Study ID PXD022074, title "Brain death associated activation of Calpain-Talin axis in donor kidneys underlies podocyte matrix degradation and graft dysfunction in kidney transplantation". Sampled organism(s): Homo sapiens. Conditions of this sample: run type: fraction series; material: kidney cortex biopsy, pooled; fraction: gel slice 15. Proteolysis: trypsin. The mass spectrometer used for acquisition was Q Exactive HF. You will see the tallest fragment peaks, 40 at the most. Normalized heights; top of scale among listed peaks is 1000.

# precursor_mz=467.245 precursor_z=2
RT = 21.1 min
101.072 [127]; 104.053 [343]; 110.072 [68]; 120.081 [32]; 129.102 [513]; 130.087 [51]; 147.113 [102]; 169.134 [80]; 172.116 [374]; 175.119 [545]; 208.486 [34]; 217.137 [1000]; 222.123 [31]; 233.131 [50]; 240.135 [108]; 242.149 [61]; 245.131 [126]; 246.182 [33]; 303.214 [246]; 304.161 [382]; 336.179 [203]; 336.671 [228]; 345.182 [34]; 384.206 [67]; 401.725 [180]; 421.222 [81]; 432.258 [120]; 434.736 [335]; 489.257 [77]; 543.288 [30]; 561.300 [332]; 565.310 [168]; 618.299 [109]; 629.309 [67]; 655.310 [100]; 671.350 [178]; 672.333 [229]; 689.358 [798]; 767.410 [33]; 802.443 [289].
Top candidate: MLQEEKR
Estimated confidence: confident, 99%
Other possibilities: none close
Formula: C38H68N12O13S
Monoisotopic mass: 932.4750 Da
Share of listed intensity explained: 64%
Backbone bonds with an ion: 6 of 6
Observed mass: 932.475 Da
Residues whose order the peaks leave open: none
Assigned peaks: 217.137 [a(2)], 689.358 [y(5)], 175.119 [y(1)], 104.053 [imm. M], 561.300 [y(4)], 802.443 [y(6)], 303.214 [y(2)], 672.333 [y(5)-NH3], 336.671 [y(5)-NH3^2], 336.179 [y(5)-H2O^2], 401.725 [y(6)^2], 671.350 [y(5)-H2O], 101.072 [imm. Q], 245.131 [b(2)], 432.258 [y(3)], 242.149 [LQ internal], 345.182 [y(5)^2], 543.288 [y(4)-H2O]